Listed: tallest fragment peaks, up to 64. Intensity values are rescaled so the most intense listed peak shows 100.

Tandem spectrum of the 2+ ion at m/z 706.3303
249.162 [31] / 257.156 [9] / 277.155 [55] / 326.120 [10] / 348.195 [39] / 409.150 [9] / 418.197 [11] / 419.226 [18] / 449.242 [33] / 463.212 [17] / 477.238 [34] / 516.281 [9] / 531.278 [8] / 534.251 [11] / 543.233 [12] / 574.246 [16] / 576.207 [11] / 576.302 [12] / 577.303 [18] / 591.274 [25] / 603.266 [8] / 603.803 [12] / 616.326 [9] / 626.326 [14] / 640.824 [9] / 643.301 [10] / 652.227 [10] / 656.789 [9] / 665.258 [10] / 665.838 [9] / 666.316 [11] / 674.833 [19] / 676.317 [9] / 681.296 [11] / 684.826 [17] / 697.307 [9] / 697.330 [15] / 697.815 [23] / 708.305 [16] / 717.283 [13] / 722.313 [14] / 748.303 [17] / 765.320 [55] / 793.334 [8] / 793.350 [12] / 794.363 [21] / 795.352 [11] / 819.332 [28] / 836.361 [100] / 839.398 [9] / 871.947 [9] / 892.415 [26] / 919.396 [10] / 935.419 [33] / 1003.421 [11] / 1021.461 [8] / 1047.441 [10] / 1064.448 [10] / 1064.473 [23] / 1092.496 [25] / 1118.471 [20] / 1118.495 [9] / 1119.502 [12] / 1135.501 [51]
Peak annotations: y3 +DR(+0.98)K (419.226), y4 +D (534.251), y5 +G (591.274), y6 +C(+71.04) (765.320), y7 +A (836.361), y8 +V (935.419), y9 +E (1064.473), y10 +A (1135.501), b2 +YL (277.155), b3 +A (348.195), b4 +E (477.238), b5 +V (576.302), y5-NH3 (574.246), y6-NH3 (748.303), y7-NH3 (819.332), y9-NH3 (1047.441), y10-NH3 (1118.471), a2 (249.162), a4 (449.242), prec-H2O^2 (697.330), prec-NH3^2 (697.815)
Suggested sequence: YLAEVAC(+71.04)GDDR(+0.98)K
Confidence: leaning

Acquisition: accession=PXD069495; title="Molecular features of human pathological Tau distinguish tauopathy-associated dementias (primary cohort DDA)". Organism: Homo sapiens. Sample conditions: material: cerebral cortex; clinical group: Alzheimer disease; extract: sarkosyl-insoluble fraction. Enzyme: trypsin. Note that the instrument was timsTOF Pro.